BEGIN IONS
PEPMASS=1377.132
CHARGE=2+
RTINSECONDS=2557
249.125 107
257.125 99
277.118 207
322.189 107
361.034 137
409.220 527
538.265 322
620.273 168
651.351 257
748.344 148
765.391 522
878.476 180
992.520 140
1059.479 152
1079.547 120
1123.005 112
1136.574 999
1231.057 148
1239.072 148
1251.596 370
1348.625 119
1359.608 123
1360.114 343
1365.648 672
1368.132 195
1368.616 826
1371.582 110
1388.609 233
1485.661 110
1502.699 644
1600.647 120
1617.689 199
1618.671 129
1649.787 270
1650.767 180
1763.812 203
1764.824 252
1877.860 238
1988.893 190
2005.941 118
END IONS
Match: FESQQQQNNFHNN[Deamidated]GSNINLESFR
How sure: almost certain
Modified residues: deamidation on N13
Explained intensity: 87%
Source protein: PH domain-containing protein DDB_G0275795 (DDB_G0275795, Q1ZXL0)
Location: 460-482
Species: Dictyostelium discoideum
Annotation: 249.125 a2; 257.125 int QQ; 277.118 b2; 322.189 y2; 409.220 y3; 538.265 y4; 620.273 b5; 651.351 y5; 765.391 y6; 878.476 y7; 992.520 y8; 1079.547 y9; 1123.005 y19-NH3++; 1136.574 y10; 1239.072 y21++; 1251.596 y11; 1348.625 y12-NH3; 1365.648 y12; 1368.132 prec-H2O++; 1368.616 prec-NH3++; 1371.582 b11-NH3; 1388.609 b11; 1485.661 y13-NH3; 1502.699 y13; 1600.647 b13-NH3; 1617.689 b13; 1649.787 y14; 1763.812 y15; 1764.824 y15 M+1; 1877.860 y16; 1988.893 y17-NH3; 2005.941 y17

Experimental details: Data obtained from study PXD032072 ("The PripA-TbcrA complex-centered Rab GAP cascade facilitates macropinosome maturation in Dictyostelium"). Origin (species): Dictyostelium discoideum. The digesting enzyme was trypsin. Spectra were recorded on Q Exactive using HCD fragmentation.